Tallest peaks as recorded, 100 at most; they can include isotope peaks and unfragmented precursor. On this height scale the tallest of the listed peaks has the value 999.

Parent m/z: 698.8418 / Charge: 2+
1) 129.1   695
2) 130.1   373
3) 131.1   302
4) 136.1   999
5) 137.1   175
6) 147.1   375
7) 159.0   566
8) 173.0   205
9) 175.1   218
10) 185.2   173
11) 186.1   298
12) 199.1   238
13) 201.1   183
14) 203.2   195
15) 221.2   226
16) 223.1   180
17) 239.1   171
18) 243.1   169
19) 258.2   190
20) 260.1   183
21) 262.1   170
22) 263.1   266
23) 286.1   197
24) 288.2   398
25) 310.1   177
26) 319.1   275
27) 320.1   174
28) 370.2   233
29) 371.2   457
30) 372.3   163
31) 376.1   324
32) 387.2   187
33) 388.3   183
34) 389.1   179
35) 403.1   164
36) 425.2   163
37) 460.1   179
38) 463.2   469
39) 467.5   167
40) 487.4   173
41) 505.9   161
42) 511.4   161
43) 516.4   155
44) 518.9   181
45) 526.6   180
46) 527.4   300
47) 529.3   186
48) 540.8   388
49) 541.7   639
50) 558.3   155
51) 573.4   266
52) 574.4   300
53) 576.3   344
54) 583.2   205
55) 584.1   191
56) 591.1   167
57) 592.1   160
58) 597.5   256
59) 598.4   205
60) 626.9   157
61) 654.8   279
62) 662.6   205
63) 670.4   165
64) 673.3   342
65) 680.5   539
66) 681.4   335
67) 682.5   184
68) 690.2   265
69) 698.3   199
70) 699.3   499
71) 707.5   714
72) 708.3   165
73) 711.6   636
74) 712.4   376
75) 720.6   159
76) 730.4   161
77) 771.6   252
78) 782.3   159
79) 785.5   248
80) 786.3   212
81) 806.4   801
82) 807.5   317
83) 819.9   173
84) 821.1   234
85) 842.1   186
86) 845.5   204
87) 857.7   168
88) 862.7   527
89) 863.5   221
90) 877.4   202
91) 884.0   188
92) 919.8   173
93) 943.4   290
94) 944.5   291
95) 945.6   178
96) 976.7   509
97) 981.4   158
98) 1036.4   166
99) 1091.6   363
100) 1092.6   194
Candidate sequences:
* GTFDGLVMLSGGKD (confident)
Modifications: none | Error: -1.0 ppm | Intensity explained: 23% | Bond coverage: 11 of 13 | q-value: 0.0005 | Organism: Ruminiclostridium cellulolyticum
Ions assigned:
806.4	y(8)
707.5	y(7)
159.0	b(2)
976.7	y(10)
463.2	y(5)
288.2	b(3)-H2O
1091.6	y(11)
576.3	y(6)
376.1	y(4)
807.5	y(8) 13C
319.1	y(3)
1092.6	y(11) 13C
262.1	y(2)
591.1	b(6)
708.3	y(7) 13C
670.4	y(13)(2+)
403.1	b(4)-H2O
558.3	y(6)-H2O

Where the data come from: Cell pellets lysed in SDS/DTT buffer at 60 °C, TCA/acetone precipitation, filter-aided sample preparation with Trypsin/LysC digestion; 2D-LC-MS/MS, label-free, on an Orbitrap instrument. Experimental condition: organism: Ruminiclostridium cellulolyticum + Desulfovibrio vulgaris + Methanospirillum hungatei + Methanosaeta concilii; strain: H10 + Hildenborough + JF-1 + GP6; material: cells (quad-culture cell pellet); medium: modified VM medium with 10 g/L cellulose. The proteins were cleaved with trypsin. Spectra were recorded on LTQ Orbitrap Elite using HCD fragmentation. Fragment masses are of low resolution, good to about 0.5 m/z.